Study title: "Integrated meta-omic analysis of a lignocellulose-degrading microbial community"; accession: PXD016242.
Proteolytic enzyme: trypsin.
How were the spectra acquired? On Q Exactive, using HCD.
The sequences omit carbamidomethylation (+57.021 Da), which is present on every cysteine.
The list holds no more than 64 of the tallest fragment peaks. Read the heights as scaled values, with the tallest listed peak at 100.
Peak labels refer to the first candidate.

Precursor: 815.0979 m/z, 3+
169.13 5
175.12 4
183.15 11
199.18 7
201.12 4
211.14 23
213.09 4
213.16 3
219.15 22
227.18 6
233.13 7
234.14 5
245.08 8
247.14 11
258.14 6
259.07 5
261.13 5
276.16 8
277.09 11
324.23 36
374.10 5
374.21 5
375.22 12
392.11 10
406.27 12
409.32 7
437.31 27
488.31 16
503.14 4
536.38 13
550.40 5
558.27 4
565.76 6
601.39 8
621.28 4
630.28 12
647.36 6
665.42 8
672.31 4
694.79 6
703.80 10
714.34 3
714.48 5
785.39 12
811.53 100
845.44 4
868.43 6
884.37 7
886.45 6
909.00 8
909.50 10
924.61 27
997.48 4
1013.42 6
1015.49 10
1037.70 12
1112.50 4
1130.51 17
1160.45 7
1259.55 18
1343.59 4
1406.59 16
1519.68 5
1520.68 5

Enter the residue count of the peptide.
Length: 22 residues.

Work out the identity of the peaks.
811.53 → y(7)
324.23 → int(IIP)
437.31 → int(IIPL)
924.61 → y(8)
211.14 → int(IP)
219.15 → a(2)
1259.55 → b(12)
1130.51 → b(11)
1406.59 → b(13)
488.31 → y(4)
536.38 → int(PLIIV)
785.39 → b(8)
375.22 → y(3)
406.27 → y(7)++
630.28 → b(12)++
1037.70 → y(9)
247.14 → b(2)
183.15 → int(IP-CO)
277.09 → int(EM(+15.99))
703.80 → b(13)++
1015.49 → b(10)
392.11 → int(DEM(+15.99))
601.39 → y(5)
665.42 → int(PLIIVE)
276.16 → y(2)
245.08 → int(ED)
233.13 → int(M(+15.99)I-CO)
199.18 → int(II-CO)
227.18 → int(II)
258.14 → y(2)-H2O
565.76 → b(11)++
694.79 → b(13)-H2O++
886.45 → b(9)
868.43 → b(9)-H2O
259.07 → int(EM(+15.99)-H2O)
261.13 → int(M(+15.99)I)
1520.68 → b(14) isotope
1519.68 → b(14)
374.21 → int(M(+15.99)II)
714.48 → y(6)
374.10 → int(DEM(+15.99)-H2O)
672.31 → b(7)
997.48 → b(10)-H2O
1112.50 → b(11)-H2O
621.28 → b(12)-H2O++
558.27 → b(5)
213.16 → int(IV)

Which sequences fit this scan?
FVSSHGGLTEDEM(+15.99)IIPLIIVEK
Match probability: 0.99
Also possible: nothing close

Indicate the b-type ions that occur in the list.
b2, b5, b7, b8, b9, b10, b11, b12, b13 and b14.

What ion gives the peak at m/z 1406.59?
The peak at m/z 1406.59 belongs to b(13), i.e. the first 13 residues (FVSSHGGLTEDEM), charge 1+.

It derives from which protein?
Type I phosphodiesterase/nucleotide pyrophosphatase (Cthe_1517, A3DFL6, Acetivibrio thermocellus), residues 347 to 368.